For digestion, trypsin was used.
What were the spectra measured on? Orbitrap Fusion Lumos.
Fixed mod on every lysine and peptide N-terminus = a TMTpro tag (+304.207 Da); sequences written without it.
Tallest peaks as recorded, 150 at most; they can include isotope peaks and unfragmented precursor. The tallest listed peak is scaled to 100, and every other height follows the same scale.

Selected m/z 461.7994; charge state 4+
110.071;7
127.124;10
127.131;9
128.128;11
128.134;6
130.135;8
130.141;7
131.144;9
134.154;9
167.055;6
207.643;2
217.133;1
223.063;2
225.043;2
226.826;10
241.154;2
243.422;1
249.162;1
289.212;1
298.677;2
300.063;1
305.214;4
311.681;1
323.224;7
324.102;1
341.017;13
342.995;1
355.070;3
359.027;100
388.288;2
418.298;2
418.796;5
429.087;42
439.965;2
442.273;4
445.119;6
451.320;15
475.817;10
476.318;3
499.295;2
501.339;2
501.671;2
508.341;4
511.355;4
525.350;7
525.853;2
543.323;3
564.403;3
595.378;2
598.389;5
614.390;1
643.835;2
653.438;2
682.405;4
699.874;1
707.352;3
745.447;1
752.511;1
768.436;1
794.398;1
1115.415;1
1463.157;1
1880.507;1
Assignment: VKNVLSSGK
Conf.: highly likely
PTMs: only the fixed ones | Mass error: -1.5 ppm | Backbone bonds with an ion: 7 of 8 | Precursor neutral mass: 1843.168 Da | Residues the ladder does not order: V1-K2
Ion assignments: 451.32 -> y1 | 508.34 -> y2 | 595.38 -> y3 | 682.41 -> y4 | 418.80 -> b2^2 | 475.82 -> b3^2 | 525.35 -> b4^2 | 305.21 -> intact tag | 127.12 -> tag reporter | 127.13 -> tag reporter | 128.13 -> tag reporter | 128.13 -> tag reporter | 130.14 -> tag reporter | 130.14 -> tag reporter | 131.14 -> tag reporter | 134.15 -> tag reporter | 476.32 -> b3^2 M+1 | 525.85 -> b4^2 M+1